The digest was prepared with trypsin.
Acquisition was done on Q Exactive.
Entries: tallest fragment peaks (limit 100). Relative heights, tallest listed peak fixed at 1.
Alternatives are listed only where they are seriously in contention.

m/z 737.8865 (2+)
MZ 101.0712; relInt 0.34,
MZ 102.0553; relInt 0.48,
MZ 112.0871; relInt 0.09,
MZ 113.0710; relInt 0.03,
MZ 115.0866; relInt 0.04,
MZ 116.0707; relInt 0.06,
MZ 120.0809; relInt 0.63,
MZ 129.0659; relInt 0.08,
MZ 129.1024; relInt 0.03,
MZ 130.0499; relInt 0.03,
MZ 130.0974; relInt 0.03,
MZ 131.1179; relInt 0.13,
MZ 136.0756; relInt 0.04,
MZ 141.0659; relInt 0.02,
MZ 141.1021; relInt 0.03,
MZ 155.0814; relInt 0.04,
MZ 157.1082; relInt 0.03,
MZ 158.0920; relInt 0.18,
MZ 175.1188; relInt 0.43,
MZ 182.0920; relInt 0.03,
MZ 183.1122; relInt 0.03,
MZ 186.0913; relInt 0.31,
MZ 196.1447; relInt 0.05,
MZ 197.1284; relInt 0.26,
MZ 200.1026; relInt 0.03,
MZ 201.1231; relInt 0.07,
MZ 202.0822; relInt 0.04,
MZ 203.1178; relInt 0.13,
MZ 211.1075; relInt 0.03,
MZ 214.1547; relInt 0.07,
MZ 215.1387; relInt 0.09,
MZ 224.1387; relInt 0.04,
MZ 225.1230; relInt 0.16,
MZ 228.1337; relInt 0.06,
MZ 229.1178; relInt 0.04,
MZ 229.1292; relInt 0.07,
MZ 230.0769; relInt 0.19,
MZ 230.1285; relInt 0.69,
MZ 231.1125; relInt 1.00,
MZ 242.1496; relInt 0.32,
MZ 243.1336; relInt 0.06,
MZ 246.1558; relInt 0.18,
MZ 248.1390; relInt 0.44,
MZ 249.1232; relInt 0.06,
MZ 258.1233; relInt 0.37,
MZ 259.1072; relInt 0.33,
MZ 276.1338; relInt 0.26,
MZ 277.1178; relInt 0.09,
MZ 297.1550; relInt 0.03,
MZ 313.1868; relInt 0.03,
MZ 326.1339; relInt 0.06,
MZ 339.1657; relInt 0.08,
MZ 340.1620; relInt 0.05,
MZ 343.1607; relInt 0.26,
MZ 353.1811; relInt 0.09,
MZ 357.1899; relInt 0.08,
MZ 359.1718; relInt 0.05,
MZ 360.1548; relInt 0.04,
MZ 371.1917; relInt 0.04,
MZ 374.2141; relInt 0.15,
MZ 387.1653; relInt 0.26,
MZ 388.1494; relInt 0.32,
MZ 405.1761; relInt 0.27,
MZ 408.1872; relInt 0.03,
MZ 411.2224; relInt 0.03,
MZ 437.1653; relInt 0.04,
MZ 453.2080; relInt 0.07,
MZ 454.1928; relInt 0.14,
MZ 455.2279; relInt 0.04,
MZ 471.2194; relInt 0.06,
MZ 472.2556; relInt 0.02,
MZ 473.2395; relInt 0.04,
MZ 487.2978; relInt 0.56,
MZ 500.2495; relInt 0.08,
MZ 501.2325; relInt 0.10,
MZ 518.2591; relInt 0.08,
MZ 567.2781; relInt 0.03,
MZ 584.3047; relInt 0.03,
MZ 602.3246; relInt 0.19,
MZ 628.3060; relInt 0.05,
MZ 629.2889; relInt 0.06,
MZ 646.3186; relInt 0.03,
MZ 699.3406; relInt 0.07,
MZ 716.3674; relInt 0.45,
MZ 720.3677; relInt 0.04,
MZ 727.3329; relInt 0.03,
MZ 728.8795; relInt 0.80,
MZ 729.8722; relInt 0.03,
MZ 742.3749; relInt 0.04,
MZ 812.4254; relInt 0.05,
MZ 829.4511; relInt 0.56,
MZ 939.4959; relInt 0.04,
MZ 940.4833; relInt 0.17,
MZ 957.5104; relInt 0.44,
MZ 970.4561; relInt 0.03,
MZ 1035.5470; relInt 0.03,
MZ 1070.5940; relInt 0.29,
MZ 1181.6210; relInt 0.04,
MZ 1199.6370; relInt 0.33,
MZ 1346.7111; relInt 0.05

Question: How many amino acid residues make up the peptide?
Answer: The peptide is 12 residues long.

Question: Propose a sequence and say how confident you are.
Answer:
#1 QFELQLNDLQAR (99%)

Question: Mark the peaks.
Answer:
m/z 175.1188: y1
m/z 246.1558: y2
m/z 374.2141: y3
m/z 487.2978: y4
m/z 602.3246: y5
m/z 716.3674: y6
m/z 829.4511: y7
m/z 957.5104: y8
m/z 1070.5940: y9
m/z 1199.6370: y10
m/z 1346.7111: y11
m/z 276.1338: b2
m/z 405.1761: b3
m/z 518.2591: b4
m/z 646.3186: b5
m/z 157.1082: y1-H2O
m/z 158.0920: y1-NH3
m/z 229.1292: y2-NH3
m/z 357.1899: y3-NH3
m/z 699.3406: y6-NH3
m/z 812.4254: y7-NH3
m/z 939.4959: y8-H2O
m/z 940.4833: y8-NH3
m/z 1181.6210: y10-H2O
m/z 258.1233: b2-H2O
m/z 259.1072: b2-NH3
m/z 387.1653: b3-H2O
m/z 388.1494: b3-NH3
m/z 500.2495: b4-H2O
m/z 501.2325: b4-NH3
m/z 628.3060: b5-H2O
m/z 629.2889: b5-NH3
m/z 742.3749: b6-NH3
m/z 970.4561: b8-H2O
m/z 101.0712: a1
m/z 248.1390: a2
m/z 728.8795: prec-H2O++
m/z 200.1026: QA internal
m/z 201.1231: DL-CO internal
m/z 202.0822: ND-CO internal
m/z 214.1547: LQ-CO internal
m/z 215.1387: EL-CO internal
m/z 225.1230: EL-H2O internal
m/z 228.1337: LN internal
m/z 229.1178: DL internal
m/z 230.0769: ND internal
m/z 242.1496: LQ internal
m/z 243.1336: EL internal
m/z 249.1232: FE-CO internal
m/z 277.1178: FE internal
m/z 313.1868: LQA internal
m/z 343.1607: LND internal
m/z 353.1811: ELQ-H2O internal
m/z 371.1917: ELQ internal
m/z 471.2194: QLND internal
m/z 102.0553: E immonium
m/z 112.0871: R-NH3 immonium
m/z 120.0809: F immonium